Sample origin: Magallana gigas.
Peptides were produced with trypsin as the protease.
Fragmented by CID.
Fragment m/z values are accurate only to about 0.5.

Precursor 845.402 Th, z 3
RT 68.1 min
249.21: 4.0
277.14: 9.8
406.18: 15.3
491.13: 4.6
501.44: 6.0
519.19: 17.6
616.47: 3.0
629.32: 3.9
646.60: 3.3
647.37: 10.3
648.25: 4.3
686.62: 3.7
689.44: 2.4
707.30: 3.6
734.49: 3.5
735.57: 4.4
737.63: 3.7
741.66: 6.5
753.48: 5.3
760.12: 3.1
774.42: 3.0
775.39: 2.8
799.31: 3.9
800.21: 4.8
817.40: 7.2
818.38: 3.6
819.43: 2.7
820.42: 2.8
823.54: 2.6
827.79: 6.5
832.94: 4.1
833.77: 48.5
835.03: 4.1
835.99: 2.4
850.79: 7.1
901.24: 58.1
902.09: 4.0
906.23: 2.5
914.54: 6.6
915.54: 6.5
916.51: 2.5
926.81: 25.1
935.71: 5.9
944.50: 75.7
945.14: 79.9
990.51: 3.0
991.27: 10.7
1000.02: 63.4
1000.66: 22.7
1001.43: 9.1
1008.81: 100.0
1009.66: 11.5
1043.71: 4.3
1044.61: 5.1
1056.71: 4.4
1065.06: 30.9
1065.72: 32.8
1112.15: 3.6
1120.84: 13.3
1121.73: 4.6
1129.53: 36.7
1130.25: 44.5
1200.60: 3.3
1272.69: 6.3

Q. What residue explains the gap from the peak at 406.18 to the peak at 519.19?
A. With a residue mass of 113.08, leucine or isoleucine (L/I) matches the gap of 113.01.

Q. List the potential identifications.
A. {"FEEIQSTPESWAQFTHDNIVR": "confident, 99%"}

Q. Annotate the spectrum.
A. a(2) 249.21 | b(2) 277.14 | b(3) 406.18 | b(4) 519.19 | y(5) 616.47 | b(5)-H2O 629.32 | b(5) 647.37 | b(5) 13C 648.25 | y(6) 753.48 | b(7)-H2O 817.40 | y(15)++ 901.24 | y(16)++ 944.50 | y(17)++ 1008.81 | y(18)++ 1065.06 | y(19)-H2O++ or y(19)-NH3++ 1120.84 | y(9) 1129.53 | y(10) 1200.60

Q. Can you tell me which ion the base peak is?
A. The ion y(17)++ accounts for m/z 1008.81: the last 17 residues (QSTPESWAQFTHDNIVR), charge 2+.

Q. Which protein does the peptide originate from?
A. Tektin (CGI_10026254, K1QME7), residues 252 to 272; it is shared, with other genes numbering 3.

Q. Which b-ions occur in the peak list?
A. b2, b3, b4 and b5.

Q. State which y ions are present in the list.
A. y5, y6, y9, y10, y15, y16, y17 and y18.